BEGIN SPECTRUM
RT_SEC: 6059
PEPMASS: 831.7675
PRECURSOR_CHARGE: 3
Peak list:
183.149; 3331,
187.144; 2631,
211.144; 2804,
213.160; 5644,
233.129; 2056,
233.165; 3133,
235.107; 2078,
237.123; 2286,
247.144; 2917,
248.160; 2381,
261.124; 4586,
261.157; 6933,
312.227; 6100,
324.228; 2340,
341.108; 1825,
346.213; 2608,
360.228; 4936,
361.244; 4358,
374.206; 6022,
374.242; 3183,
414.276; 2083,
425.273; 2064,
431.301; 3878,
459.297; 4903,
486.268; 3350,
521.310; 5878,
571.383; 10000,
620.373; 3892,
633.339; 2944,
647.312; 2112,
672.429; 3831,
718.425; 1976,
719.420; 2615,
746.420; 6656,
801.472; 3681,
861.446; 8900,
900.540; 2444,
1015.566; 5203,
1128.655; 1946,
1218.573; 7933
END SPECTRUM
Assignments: 248.160 is y(2), 361.244 is y(3), 571.383 is y(5), 672.429 is y(6), 801.472 is y(7), 900.540 is y(8), 1015.566 is y(9), 1128.655 is y(10), 486.268 is b(4), 633.339 is b(5), 746.420 is b(6), 861.446 is b(7), 1218.573 is b(10), 187.144 is a(2), 718.425 is a(6), 183.149 is internal PI-CO, 211.144 is internal PI, 324.228 is internal PIL, 425.273 is internal TPIL
Possible identities:
1. TIRDFLDQNDFLDVETPILTK: near certain
Formula: C112H177N27O37 | Calculated mass: 2492.2799 Da | Precursor error: +0.3 ppm | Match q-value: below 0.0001 | From protein: Aspartate--tRNA(Asp/Asn) ligase (aspS, A0A0B6A969) | Species: Priestia megaterium | Measured neutral mass: 2492.281 Da

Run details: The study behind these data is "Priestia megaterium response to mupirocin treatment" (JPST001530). Sampled organism(s): Priestia megaterium NBRC 15308 = ATCC 14581. Digestion protease: trypsin. Instrument for these spectra: Q Exactive.